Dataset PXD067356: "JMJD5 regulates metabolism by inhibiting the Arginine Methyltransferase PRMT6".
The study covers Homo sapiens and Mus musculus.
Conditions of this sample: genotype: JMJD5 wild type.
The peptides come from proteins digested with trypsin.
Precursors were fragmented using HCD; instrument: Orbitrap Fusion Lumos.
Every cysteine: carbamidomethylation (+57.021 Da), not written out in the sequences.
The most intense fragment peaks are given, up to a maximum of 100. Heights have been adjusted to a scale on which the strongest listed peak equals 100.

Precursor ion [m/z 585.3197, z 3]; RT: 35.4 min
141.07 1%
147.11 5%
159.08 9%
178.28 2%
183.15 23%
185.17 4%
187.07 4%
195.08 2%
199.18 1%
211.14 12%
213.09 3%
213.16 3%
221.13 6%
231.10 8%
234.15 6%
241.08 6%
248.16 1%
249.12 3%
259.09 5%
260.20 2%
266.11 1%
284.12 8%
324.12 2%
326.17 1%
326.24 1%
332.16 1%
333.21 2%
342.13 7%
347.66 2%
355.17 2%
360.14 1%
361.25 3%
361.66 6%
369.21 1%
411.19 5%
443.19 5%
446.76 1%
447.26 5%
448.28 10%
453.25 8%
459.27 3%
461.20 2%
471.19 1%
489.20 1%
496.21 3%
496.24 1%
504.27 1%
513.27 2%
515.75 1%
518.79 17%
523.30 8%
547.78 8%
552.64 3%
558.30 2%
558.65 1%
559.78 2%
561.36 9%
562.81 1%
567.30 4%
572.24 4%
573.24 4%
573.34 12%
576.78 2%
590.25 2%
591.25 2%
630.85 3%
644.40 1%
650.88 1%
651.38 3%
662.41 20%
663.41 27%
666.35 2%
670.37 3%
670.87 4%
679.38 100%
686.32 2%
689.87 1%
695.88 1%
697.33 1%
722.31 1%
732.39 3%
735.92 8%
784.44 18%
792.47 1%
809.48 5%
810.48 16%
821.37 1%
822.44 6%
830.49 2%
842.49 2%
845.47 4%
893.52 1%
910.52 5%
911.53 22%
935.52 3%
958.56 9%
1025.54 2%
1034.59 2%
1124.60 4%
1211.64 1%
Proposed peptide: DAPLPDGRSLQGTLVSK (confidence 0.99)
Formula: C75H128N22O26; Calculated mass: 1752.9370 Da; Precursor error: +0.1 ppm; Explained intensity: 34%; Backbone bonds with an ion: 8 of 16; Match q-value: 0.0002; From protein: Mediator of RNA polymerase II transcription subunit 1 (MED1, Q15648); Location: 379-395; Observed mass: 1752.937 Da; Order taken from the database: D1-A2, G7-L14
Fragment matches: 147.11 [y1] | 159.08 [a2] | 187.07 [b2] | 234.15 [y2] | 266.11 [b3-H2O] | 284.12 [b3] | 326.17 [internal LPD] | 333.21 [y3] | 523.30 [y15+++] | 573.34 [y11++] | 630.85 [y12++] | 670.37 [y13-H2O++] | 670.87 [y13-NH3++] | 679.38 [y13++] | 735.92 [y14++] | 784.44 [y15++]
Further peaks fit a co-eluting peptide: EETFTLSTIK [z=2] - 259.09 [b2] | 260.20 [y2] | 360.14 [b3] | 361.25 [y3] | 448.28 [y4] | 561.36 [y5] | 662.41 [y6] | 809.48 [y7] | 910.52 [y8]